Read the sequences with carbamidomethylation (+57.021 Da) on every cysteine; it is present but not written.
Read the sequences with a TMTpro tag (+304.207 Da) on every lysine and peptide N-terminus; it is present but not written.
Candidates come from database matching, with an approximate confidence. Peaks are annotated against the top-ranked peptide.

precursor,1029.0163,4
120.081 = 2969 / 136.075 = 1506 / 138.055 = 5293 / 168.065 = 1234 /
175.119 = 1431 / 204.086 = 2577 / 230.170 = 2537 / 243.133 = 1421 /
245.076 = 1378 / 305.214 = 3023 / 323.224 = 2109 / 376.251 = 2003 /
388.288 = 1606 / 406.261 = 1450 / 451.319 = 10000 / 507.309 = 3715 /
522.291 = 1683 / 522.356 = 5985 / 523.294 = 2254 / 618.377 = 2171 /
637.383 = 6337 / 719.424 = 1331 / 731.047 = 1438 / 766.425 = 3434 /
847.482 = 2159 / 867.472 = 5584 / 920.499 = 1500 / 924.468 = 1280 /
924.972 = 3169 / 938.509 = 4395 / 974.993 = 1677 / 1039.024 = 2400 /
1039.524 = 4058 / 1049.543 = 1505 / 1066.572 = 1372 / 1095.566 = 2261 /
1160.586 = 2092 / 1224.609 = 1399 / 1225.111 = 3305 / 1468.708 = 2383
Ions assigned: 243.133 [internal LE], 245.076 [internal ED], 305.214 [whole tag], 376.251 [b1], 451.319 [y1], 522.356 [y2], 618.377 [b3], 637.383 [y3], 719.424 [b4], 766.425 [y4], 847.482 [b5], 867.472 [y5], 920.499 [y6-H2O], 924.468 [b10++], 938.509 [y6], 974.993 [b11++], 1039.024 [b12++], 1039.524 [b12++ isotope], 1049.543 [y7-NH3], 1066.572 [y7], 1095.566 [b13++], 1224.609 [b15++], 1225.111 [b15++ isotope]
Assignment: ALETQM[+15.9949]EEM[+31.9898]KTQLEELEDELQATEDAK [highly likely, 85%]
PTMs: oxidation on M6 and dioxidation on M9
Formula: C154[13C]21H289N35[15N]6O66S2
Backbone bonds with an ion: 16 of 26
Source protein: Myosin-11 (MYH11, P35749)
Organism: Homo sapiens
Measured neutral mass: 4112.036 Da
Order not fixed by the main ion series: L2-E3, M6-K10, L16-L20

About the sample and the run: Sample origin: Homo sapiens. Digested with trypsin. MS2 spectra: HCD, acquired on Orbitrap Exploris 480.